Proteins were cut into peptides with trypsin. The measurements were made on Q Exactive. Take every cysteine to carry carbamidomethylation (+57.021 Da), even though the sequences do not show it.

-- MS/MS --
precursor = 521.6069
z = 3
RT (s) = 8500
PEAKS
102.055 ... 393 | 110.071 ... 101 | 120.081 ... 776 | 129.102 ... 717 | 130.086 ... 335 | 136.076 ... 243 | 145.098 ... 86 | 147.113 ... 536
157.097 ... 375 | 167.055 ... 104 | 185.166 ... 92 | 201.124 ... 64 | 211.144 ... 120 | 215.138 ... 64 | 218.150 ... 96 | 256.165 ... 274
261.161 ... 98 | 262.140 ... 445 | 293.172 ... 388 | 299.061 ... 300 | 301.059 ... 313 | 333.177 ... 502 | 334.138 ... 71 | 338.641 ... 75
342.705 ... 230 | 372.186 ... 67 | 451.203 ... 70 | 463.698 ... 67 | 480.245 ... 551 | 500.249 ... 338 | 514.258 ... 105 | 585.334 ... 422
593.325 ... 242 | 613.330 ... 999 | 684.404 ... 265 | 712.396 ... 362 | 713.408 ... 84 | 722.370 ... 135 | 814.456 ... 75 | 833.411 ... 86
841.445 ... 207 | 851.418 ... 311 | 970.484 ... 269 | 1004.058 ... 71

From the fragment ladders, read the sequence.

The precursor ion (m/z 521.6069, charge 3+) has a neutral mass of 1561.799 Da.

y series, C-terminal end first, starting from the mass of water plus a proton (19.018):
y1 147.113: +128.095 = K
y2 262.140: +115.027 = D
y3 333.177: +71.037 = A
y4 480.245: +147.068 = F
y5 593.325: +113.080 = L/I
y6 722.370: +129.045 = E
y7 851.418: +129.048 = E
From the last y ion up to MH+: 711.39 = an unassigned stretch

b ions in order from the N-terminus, measured from a proton (1.007):
b? 500.249: +499.242 = an unassigned stretch
b? 613.330: +113.081 = L/I
b? 712.396: +99.066 = V
b? 841.445: +129.049 = E
b? 970.484: +129.039 = E

Reading, N- to C-terminus: <gap 499.242>LVEELFADK (unresolved stretches are given as masses). I and L are not distinguished.

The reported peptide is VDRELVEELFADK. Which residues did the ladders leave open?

499.242: VDRE, 499.239 by calculation
Calculated mass 1561.799 Da; observed 1561.799 Da.

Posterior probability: 99%
Fragment matches:
ion	m/z
y1	147.113
y2	262.140
y3	333.177
y4	480.245
y5	593.325
y6	722.370
y7	851.418
b4	500.249
b5	613.330
b6	712.396
b7	841.445
b8	970.484
y1-H2O	129.102
y1-NH3	130.086
y7-H2O	833.411
a5	585.334
a6	684.404
int(LF)	261.161
int(FAD)	334.138
imm E	102.055
imm F	120.081